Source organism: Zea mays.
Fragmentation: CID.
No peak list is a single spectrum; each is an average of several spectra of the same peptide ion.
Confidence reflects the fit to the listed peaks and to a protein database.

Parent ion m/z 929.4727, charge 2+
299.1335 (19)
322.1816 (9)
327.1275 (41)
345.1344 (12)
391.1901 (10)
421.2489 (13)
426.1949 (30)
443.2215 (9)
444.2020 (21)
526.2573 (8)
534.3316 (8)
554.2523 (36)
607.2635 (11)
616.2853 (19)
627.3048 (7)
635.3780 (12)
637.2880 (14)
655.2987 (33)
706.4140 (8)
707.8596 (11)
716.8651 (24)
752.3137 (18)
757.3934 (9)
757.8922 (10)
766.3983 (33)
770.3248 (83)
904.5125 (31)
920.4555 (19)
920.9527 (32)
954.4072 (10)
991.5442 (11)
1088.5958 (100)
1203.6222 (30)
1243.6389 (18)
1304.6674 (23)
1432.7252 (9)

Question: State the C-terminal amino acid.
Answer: That is arginine (R).

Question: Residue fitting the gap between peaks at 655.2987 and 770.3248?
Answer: It works out to 115.0261, which fits aspartate (D) (residue mass 115.0269).

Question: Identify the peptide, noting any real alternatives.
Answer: YYVQTDPSPTATIVFR [high]

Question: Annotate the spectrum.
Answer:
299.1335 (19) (a2)
322.1816 (9) (y2)
327.1275 (41) (b2)
345.1344 (12) (int(QTD))
391.1901 (10) (int(YVQ))
421.2489 (13) (y3)
426.1949 (30) (b3)
443.2215 (9) (?)
444.2020 (21) (int(VQTD))
526.2573 (8) (a4)
534.3316 (8) (y4)
554.2523 (36) (b4)
607.2635 (11) (?)
616.2853 (19) (?)
627.3048 (7) (a5)
635.3780 (12) (y5)
637.2880 (14) (b5-H2O)
655.2987 (33) (b5)
706.4140 (8) (y6)
707.8596 (11) (y13-H2O++)
716.8651 (24) (y13++)
752.3137 (18) (b6-H2O)
757.3934 (9) (y14-H2O++)
757.8922 (10) (y14-NH3++)
766.3983 (33) (y14++)
770.3248 (83) (b6)
904.5125 (31) (y8)
920.4555 (19) (precursor-H2O++)
920.9527 (32) (precursor-NH3++)
954.4072 (10) (b8)
991.5442 (11) (y9)
1088.5958 (100) (y10)
1203.6222 (30) (y11)
1243.6389 (18) (?)
1304.6674 (23) (y12)
1432.7252 (9) (y13)

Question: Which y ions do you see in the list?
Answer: y2, y3, y4, y5, y6, y8, y9, y10, y11, y12, y13 and y14.

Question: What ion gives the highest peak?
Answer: m/z 1088.5958: y10, the last 10 residues (PSPTATIVFR), charge 1+.